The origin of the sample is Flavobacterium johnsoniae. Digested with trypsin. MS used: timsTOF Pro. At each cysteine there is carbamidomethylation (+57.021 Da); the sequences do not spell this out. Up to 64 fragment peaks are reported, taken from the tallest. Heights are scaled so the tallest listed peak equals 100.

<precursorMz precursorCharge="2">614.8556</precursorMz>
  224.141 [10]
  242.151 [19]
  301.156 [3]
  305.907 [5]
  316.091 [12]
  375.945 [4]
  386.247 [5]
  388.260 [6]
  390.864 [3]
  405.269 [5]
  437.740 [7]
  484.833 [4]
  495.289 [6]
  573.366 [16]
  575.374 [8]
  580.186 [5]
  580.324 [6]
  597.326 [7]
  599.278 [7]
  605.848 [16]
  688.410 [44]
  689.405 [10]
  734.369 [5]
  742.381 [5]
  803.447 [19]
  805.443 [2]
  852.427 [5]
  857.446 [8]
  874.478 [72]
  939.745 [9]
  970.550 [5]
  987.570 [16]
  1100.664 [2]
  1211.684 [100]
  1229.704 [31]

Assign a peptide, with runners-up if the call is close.
QLIADNGLTKR, secure

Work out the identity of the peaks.
874.48 y8, 688.41 y6, 242.15 b2, 803.45 y7, 605.85 parent-18^2, 987.57 y9, 224.14 b2-18, 857.45 y8-17, 437.74 y8^2, 970.55 y9-17, 386.25 y3-18, 1100.66 y10

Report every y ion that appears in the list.
y6, y7, y8, y9 and y10.

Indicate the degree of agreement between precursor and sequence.
Since the calculated m/z is 614.8540, the error works out to +2.5 ppm.

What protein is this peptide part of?
Glycosyltransferase involved in cell wall bisynthesis (SAMN05444388_105262, A0A1M5P7C7), residues 227 to 237.

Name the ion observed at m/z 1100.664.
Assignment for m/z 1100.664: y10, i.e. the last 10 residues (LIADNGLTKR), charge 1+.